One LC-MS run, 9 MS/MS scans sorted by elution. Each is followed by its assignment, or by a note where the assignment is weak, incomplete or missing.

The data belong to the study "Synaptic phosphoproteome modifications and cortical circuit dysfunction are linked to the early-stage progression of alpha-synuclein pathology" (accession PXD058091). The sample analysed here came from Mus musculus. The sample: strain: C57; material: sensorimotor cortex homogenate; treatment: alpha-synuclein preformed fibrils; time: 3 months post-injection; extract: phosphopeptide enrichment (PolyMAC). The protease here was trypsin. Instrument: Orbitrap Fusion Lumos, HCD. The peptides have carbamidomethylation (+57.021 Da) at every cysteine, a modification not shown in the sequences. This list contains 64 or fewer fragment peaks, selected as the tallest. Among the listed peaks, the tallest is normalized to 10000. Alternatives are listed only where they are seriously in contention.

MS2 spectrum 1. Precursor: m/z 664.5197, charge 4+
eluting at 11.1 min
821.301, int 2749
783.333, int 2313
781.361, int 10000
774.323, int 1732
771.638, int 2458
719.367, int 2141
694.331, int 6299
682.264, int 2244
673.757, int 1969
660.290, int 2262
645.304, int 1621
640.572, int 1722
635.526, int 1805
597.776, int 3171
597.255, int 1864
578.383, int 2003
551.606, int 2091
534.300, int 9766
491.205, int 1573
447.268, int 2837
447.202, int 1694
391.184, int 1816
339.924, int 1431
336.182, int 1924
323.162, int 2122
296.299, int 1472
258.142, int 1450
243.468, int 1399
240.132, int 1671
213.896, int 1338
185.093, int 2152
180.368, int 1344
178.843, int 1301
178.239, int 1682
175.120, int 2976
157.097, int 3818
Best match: SPT[Phospho]SDHVN[Deamidated]GHCTSPTSQSCSSGKR
Reliability: medium
Also possible: SPTSDHVNGHCTS[Phospho]PTSQSCSSGKR isolated at M+1 (very low)
Peak identities (best match): a2 = 157.097; y1 = 175.120; b2 = 185.093; y7(2+) = 391.184; y4 = 447.268; y5 = 534.300; y11(2+) = 597.776; b13-98(2+) = 682.264; y6 = 694.331; y7 = 781.361; b15-18(2+) = 821.301

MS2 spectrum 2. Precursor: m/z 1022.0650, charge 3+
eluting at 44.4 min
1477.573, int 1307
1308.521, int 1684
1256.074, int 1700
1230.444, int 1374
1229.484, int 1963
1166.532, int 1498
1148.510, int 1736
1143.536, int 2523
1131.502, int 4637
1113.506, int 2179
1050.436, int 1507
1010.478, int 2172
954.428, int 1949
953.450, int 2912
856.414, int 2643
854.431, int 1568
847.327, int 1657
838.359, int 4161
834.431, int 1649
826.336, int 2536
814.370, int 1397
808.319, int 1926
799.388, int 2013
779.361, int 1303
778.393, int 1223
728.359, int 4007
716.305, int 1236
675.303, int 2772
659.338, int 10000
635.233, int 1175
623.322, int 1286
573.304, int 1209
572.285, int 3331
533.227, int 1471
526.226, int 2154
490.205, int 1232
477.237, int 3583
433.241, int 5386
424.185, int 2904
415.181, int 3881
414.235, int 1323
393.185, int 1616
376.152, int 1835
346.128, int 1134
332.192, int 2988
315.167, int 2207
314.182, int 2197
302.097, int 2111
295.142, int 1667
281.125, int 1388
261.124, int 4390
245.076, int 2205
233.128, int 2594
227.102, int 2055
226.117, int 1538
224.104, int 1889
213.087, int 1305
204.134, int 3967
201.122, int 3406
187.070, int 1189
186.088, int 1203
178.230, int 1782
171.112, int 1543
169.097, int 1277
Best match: LGEDPYYTENGGGQGYS[Phospho]SGPGAS[Phospho]PETQGK isolated at M+1
Reliability: very low
Also possible: LGEDPYYTENGGGQGYSS[Phospho]GPGAS[Phospho]PETQGK isolated at M+1 (very low); LGEDPYYTENGGGQGY[Phospho]SSGPGAS[Phospho]PETQGK isolated at M+1 (very low); LGEDPYYT[Phospho]EN[Deamidated]GGGQGYSSGPGAS[Phospho]PETQGK (very low)
Peak identities (best match): b2 = 171.112; GQ internal = 186.088; GE internal = 187.070; y2 = 204.134; DP internal = 213.087; PGA internal = 226.117; PE internal = 227.102; PY-28 internal = 233.128; ED internal = 245.076; PY internal = 261.124; GED internal = 302.097; y3-18 = 314.182; y3-17 = 315.167; y3 = 332.192; DPY internal = 376.152; b4 = 415.181; PYY internal = 424.185; y4 = 433.241; y10-98(2+) = 477.237; y10(2+) = 526.226; y6 = 659.338; b6 = 675.303; y7-98 = 728.359; y8-98 = 799.388; y7-18 = 808.319; y7 = 826.336; b7 = 838.359; y9-98 = 856.414; y11-98 = 1010.478; b9-18 = 1050.436

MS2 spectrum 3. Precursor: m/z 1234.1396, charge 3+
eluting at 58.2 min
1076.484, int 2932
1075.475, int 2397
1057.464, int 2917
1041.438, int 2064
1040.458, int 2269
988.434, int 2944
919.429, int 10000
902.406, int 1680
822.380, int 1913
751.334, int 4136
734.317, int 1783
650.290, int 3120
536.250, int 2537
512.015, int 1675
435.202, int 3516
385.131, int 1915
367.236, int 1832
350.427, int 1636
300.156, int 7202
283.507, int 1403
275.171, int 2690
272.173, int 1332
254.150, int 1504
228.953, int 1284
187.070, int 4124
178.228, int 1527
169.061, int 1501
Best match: EGILADCEKETCS[Phospho]PVS[Phospho]EGEEFSS[Phospho]PATNTCGAK
Reliability: low
Also possible: EGILADCEKET[Phospho]CS[Phospho]PVSEGEEFSS[Phospho]PATNTCGAK (very low); EGILADCEKET[Phospho]CSPVS[Phospho]EGEEFSS[Phospho]PATNTCGAK (very low)
Localization is not certain.
Peak identities (best match): b2-18 = 169.061; b2 = 187.070; y3 = 275.171; b3 = 300.156; y4 = 435.202; y5 = 536.250; y6 = 650.290; y7-17 = 734.317; y7 = 751.334; y8 = 822.380; y9-17 = 902.406; y9 = 919.429; y11-98 = 1075.475; y11-98 13C = 1076.484

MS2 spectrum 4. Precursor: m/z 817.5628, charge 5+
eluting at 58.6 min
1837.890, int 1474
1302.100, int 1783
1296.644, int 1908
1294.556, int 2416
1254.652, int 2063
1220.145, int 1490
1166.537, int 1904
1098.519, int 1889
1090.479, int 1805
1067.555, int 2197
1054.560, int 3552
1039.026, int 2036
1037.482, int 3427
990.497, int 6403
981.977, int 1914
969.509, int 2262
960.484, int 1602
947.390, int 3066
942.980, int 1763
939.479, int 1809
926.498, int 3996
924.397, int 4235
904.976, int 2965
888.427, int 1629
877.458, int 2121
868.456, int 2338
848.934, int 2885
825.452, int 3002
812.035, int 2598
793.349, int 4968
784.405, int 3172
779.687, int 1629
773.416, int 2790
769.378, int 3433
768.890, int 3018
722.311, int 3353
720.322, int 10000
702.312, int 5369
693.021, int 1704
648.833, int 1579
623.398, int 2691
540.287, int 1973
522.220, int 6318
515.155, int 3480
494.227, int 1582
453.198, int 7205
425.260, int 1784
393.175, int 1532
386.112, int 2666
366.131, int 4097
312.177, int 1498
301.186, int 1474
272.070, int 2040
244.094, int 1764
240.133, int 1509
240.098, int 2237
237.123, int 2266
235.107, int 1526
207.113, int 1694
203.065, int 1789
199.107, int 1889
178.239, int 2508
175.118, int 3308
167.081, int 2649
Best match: SDYATYSNSNHAAPSSNAS[Phospho]PPEGFASHSLQTSDVVIHR isolated at M+2
Reliability: very low
Also possible: SDYATYS[Phospho]NSNHAAPSSNASPPEGFASHSLQTSDVVIHR isolated at M+2 (very low); SDYATYSNSN[Deamidated]HAAPS[Phospho]SNASPPEGFASHSLQTSDVVIHR isolated at M+1 (very low); SDYATYSN[Deamidated]SNHAAPS[Phospho]SNASPPEGFASHSLQTSDVVIHR isolated at M+1 (very low)
Peak identities (best match): y1 = 175.118; b2 = 203.065; AAP internal = 240.133; y2 = 312.177; b3 = 366.131; y3 = 425.260; y5 = 623.398; y19(3+) = 693.021; y7 = 825.452; y15(2+) = 848.934; y16-18(2+) = 868.456; y16(2+) = 877.458; y8 = 926.498; y18-17(2+) = 981.977; y18(2+) = 990.497; y19(2+) = 1039.026; y9 = 1054.560; y24(2+) = 1302.100

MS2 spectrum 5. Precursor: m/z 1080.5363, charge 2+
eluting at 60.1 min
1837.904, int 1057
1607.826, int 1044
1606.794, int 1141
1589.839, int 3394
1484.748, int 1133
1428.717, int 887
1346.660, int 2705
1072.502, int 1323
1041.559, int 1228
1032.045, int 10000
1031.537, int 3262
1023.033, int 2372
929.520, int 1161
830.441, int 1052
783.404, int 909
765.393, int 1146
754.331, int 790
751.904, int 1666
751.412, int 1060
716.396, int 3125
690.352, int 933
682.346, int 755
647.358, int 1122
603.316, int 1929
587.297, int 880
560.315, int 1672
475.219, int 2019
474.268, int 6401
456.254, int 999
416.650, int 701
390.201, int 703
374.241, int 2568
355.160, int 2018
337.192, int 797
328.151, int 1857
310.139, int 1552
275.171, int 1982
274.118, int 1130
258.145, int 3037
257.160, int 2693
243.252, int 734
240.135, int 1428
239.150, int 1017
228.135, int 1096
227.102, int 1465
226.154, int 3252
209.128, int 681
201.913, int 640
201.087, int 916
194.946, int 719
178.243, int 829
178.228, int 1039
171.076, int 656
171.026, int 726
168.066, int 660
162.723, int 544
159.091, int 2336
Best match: KPTEFIGGVS[Phospho]STTQSWVQK
Reliability: very low
Also possible: KPTEFIGGVSS[Phospho]TTQSWVQK (very low); KPTEFIGGVSSTT[Phospho]QSWVQK (very low); KPTEFIGGVSST[Phospho]TQSWVQK (very low)
Localization is not certain.
Peak identities (best match): imm. W = 159.091; b2-17 = 209.128; b2 = 226.154; IGG internal = 228.135; y2-18 = 257.160; y2-17 = 258.145; y2 = 275.171; PTE-18 internal = 310.139; PTE internal = 328.151; y3 = 374.241; EFI internal = 390.201; b4 = 456.254; PTEF internal = 475.219; y4 = 560.315; b5 = 603.316; y5 = 647.358; b6 = 716.396; b8 = 830.441; b9 = 929.520; parent-98(2+) = 1031.537; y13-98 = 1346.660; y15-98 = 1606.794

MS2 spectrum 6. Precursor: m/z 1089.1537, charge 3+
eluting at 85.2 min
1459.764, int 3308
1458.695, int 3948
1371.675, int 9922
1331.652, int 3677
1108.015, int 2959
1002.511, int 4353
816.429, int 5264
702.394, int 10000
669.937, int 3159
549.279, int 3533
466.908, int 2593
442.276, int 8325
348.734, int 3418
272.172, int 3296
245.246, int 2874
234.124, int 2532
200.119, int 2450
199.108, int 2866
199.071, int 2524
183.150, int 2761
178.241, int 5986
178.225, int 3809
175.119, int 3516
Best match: TPS[Phospho]QQSNILDN[Deamidated]GQEDVSPSGQWNPYPLGR
Reliability: low
Also possible: TPS[Phospho]QQSN[Deamidated]ILDNGQEDVSPSGQWNPYPLGR (very low); TPS[Phospho]QQSNILDNGQEDVSPSGQWNPYPLGR isolated at M+1 (very low); TPSQQS[Phospho]NILDNGQEDVSPSGQWNPYPLGR isolated at M+1 (very low)
Peak identities (best match): y1 = 175.119; b2 = 199.108; y4 = 442.276; y6 = 702.394; y7 = 816.429; y8 = 1002.511; y12 = 1371.675; y13 = 1458.695

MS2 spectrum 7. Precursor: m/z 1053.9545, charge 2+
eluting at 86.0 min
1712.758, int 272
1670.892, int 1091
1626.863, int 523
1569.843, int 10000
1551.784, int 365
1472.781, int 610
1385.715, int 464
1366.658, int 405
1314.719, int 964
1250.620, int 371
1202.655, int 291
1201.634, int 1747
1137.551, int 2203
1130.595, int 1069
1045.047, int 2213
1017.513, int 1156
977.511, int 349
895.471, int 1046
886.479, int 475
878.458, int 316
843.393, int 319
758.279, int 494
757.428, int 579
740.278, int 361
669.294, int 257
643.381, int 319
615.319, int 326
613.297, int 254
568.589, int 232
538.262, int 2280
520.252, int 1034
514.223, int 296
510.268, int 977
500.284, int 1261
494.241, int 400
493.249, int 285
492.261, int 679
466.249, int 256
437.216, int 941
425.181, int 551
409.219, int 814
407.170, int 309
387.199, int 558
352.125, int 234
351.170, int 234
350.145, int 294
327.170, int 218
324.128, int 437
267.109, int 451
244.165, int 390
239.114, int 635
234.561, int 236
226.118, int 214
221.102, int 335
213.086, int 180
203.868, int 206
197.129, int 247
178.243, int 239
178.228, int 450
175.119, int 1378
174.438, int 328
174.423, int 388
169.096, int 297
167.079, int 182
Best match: S[Phospho]DLSEEDLPYYVDLPDR isolated at M+1
Reliability: low
Also possible: SDLS[Phospho]EEDLPYYVDLPDR isolated at M+1 (low)
Localization is not certain.
Peak identities (best match): y1 = 175.119; y3 = 387.199; y4 = 500.284; b5-98 = 514.223; y5 = 615.319; b7-98 = 758.279; y9 = 1137.551; y10 = 1250.620

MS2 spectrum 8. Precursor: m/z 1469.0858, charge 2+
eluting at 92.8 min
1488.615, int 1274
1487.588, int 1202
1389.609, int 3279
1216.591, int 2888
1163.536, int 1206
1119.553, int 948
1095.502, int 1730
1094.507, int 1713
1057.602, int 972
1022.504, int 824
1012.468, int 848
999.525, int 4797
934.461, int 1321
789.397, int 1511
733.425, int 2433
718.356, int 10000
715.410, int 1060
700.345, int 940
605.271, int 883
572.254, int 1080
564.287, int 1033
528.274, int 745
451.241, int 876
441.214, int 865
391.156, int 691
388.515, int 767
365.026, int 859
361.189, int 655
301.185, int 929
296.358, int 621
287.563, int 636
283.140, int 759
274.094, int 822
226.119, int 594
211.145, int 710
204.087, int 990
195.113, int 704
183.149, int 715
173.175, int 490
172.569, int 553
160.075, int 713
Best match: SSSFQDLYCMMVPES[Phospho]PTSDYTEGPK isolated at M+1
Reliability: low
Also possible: SSSFQ[Deamidated]DLYCMMVPES[Phospho]PTSDYTEGPK (very low)
The 1 Da shift has two readings: isotope or deamidation.
Peak identities (best match): y3 = 301.185; b4-18 = 391.156; y10 = 1094.507; y10 13C = 1095.502; y11-98 = 1163.536; y13-98 = 1389.609; y13 = 1487.588

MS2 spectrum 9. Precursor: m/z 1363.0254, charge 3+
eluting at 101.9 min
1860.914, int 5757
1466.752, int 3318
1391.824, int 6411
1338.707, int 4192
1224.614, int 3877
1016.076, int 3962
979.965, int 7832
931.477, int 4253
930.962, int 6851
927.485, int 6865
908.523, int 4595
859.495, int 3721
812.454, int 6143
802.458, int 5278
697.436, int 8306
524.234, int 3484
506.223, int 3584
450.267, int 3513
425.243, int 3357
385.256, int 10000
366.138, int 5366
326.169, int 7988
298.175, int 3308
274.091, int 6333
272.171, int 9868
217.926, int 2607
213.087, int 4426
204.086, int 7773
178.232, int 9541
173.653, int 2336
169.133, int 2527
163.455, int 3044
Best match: SAPVLIHTSKPFLPDIVLTPLS[Phospho]DELS[Phospho]DIDDAQILPR isolated at M+1
Reliability: medium
Also possible: SAPVLIHTSKPFLPDIVLT[Phospho]PLSDELS[Phospho]DIDDAQILPR isolated at M+1 (very low)
Localization is not certain.
Peak identities (best match): PD internal = 213.087; y2 = 272.171; LPD internal = 326.169; y3 = 385.256; PDIV internal = 425.243; b5-18 = 450.267; y6 = 697.436; b15(2+) = 802.458; y7 = 812.454; b17(2+) = 908.523; y8 = 927.485; y17-98(2+) = 979.965; y11-98 = 1224.614; b13 = 1391.824; y13-98 = 1466.752